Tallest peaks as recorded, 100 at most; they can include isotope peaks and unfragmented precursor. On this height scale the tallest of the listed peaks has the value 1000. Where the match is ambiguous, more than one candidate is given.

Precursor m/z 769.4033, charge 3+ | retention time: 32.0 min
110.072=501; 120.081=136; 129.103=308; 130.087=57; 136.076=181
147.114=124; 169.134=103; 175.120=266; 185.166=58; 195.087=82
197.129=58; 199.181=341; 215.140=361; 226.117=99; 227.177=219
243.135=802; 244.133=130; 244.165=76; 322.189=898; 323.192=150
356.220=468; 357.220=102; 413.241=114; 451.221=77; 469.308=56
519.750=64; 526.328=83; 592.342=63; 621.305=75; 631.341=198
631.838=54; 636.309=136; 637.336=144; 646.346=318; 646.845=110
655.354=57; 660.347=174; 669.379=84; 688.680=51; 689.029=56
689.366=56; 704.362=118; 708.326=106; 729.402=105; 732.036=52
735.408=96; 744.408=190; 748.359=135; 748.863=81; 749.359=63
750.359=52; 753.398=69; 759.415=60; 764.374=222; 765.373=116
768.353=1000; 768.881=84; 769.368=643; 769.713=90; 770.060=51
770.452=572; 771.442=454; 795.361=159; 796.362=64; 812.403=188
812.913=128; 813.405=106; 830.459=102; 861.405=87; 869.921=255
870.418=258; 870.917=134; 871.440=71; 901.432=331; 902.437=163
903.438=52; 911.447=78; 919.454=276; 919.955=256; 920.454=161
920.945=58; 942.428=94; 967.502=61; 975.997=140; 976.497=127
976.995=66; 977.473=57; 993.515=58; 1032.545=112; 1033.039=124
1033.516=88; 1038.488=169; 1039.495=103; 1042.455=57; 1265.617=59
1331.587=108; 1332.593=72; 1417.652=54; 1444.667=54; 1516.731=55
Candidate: IELLVDKTENLHHQAQDFR - 99%
Chemical formula: C101H160N30O32
Monoisotopic mass: 2305.1815 Da
Error: +2.8 ppm
Cleavages seen: 13 of 18
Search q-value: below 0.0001
Assignments: 110.072: imm. H; 120.081: imm. F; 175.120: y(1); 215.140: a(2); 243.135: b(2); 322.189: y(2); 323.192: y(2) M+1; 356.220: b(3); 357.220: b(3) M+1; 451.221: y(7)(2+); 469.308: b(4); 519.750: y(8)(2+); 636.309: y(5); 748.359: y(12)(2+); 748.863: y(12)(2+) M+1; 749.359: y(12)(2+) M+2; 764.374: y(6); 765.373: y(6) M+1; 812.403: y(13)(2+); 861.405: y(14)-17(2+); 869.921: y(14)(2+); 870.418: y(14)(2+) M+1; 870.917: y(14)(2+) M+2; 901.432: y(7); 902.437: y(7) M+1; 903.438: y(7) M+2; 919.454: y(15)(2+); 919.955: y(15)(2+) M+1; 920.454: y(15)(2+) M+2; 975.997: y(16)(2+); 976.497: y(16)(2+) M+1; 976.995: y(16)(2+) M+2; 1032.545: y(17)(2+); 1033.039: y(17)(2+) M+1; 1038.488: y(8); 1039.495: y(8) M+1; 1265.617: y(10)
Looks chimeric with: LLEGEDAHLSSSQFSSGSQSSR, 3+, precursor 770.36. Ions: 227.177: b(2); 413.241: b(4); 708.326: y(7); 795.361: y(8); 942.428: y(9); 1331.587: y(13); 1444.667: y(14)

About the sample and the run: Protein digestion was performed with trypsin. Acquired with HCD fragmentation.